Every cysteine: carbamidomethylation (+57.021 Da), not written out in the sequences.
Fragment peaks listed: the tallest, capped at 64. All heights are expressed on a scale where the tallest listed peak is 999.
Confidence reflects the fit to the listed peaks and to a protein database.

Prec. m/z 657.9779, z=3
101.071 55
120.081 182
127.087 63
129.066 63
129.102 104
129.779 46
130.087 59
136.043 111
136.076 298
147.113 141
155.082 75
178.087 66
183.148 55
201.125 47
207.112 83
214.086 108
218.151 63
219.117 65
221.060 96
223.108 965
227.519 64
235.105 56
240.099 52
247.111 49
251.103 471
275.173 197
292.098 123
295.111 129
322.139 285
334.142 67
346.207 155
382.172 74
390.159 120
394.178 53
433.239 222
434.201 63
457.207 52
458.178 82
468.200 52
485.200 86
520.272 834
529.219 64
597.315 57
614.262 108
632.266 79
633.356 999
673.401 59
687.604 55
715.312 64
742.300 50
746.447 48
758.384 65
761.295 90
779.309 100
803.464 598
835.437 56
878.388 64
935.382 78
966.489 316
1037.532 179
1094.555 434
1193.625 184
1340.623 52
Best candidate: SYAYFM[+15.9949]VGAM[+31.9898]GLLSSAGAK
Match probability: 0.90
Error: +0.0 ppm
Share of listed intensity explained: 85%
Backbone bonds with an ion: 17 of 18
Protein match: Cytochrome b-c1 complex subunit Rieske, mitochondrial (RIP1, P08067)
Residues: 54-72
Protein's organism: Saccharomyces cerevisiae
Precursor neutral mass: 1970.912 Da
Residues the ladder does not order: S1-Y2
Fragment assignments:
147.113,y1+
218.151,y2+
275.173,y3+
346.207,y4+
433.239,y5+
520.272,y6+
633.356,y7+
746.447,y8+
803.464,y9+
966.489,y10+
1037.532,y11+
1094.555,y12+
1193.625,y13+
597.315,y13++
251.103,b2+
322.139,b3+
485.200,b4+
632.266,b5+
779.309,b6+
878.388,b7+
935.382,b8+
129.102,y1-H2O+
130.087,y1-NH3+
201.125,y2-NH3+
614.262,b5-H2O+
715.312,b6-CH4SO+
761.295,b6-H2O+
223.108,a2+
457.207,a4+
101.071,internal GA-CO
129.066,internal GA
219.117,internal M[+15.9949]V-CO
221.060,internal M[+31.9898]G
247.111,internal M[+15.9949]V
292.098,internal GAM[+31.9898]
295.111,internal FM[+15.9949]
334.142,internal M[+31.9898]GL
394.178,internal FM[+15.9949]V
458.178,internal YFM[+15.9949]
120.081,Imm-F
136.076,Imm-Y

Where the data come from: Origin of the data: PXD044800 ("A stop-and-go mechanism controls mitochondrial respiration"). The specimen is from Saccharomyces cerevisiae. Recorded for this sample: material: mitochondria. The sample was digested using trypsin. Spectrometer: Orbitrap Exploris 480.